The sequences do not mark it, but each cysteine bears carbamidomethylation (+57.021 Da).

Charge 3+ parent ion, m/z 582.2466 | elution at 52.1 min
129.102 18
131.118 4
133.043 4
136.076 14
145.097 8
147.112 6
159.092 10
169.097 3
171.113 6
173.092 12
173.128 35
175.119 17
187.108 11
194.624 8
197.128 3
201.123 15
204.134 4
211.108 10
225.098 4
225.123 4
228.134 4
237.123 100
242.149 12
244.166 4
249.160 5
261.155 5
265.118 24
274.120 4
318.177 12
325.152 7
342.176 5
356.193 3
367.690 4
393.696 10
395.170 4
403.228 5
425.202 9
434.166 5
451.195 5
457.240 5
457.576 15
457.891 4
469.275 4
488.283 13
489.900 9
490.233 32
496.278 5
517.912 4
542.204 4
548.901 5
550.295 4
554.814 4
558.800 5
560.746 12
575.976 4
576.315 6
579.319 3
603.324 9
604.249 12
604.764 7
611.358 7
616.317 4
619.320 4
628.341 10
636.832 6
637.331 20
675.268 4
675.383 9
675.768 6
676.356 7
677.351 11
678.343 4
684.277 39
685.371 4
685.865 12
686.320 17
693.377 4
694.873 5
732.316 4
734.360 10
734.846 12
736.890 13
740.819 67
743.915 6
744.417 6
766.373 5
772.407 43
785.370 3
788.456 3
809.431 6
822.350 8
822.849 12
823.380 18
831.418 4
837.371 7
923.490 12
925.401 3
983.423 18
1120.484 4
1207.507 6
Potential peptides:
#1 TYICSHCGESFLDR: good
Modified residues: only the fixed ones
Molecular formula: C73H109N21O25S2
Error: -9.5 ppm
Matched intensity: 36%
Species: Homo sapiens
Observed mass: 1743.718 Da
Order not shown by the fragments: C7-G8, L12-D13
Ions assigned: 133.043 -> imm(C(cam)), 136.076 -> imm(Y), 175.119 -> y1, 237.123 -> a2, 265.118 -> b2, 403.228 -> y3, 550.295 -> y4, 560.746 -> y9^2, 619.320 -> y5-H2O, 637.331 -> y5, 675.268 -> y11-H2O^2, 675.768 -> y11-NH3^2, 684.277 -> y11^2, 740.819 -> y12^2, 766.373 -> y6, 822.350 -> y13^2, 822.849 -> y13^2 M+1, 983.423 -> y8, 1120.484 -> y9, 1207.507 -> y10

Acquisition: Organism of origin: Homo sapiens. Sample details: strain: U2OS; treatment: hydroxyurea; time: 24 h; extract: His10-SUMO-2 conjugate purification (denaturing). The digesting enzyme was trypsin. Precursors were fragmented using HCD.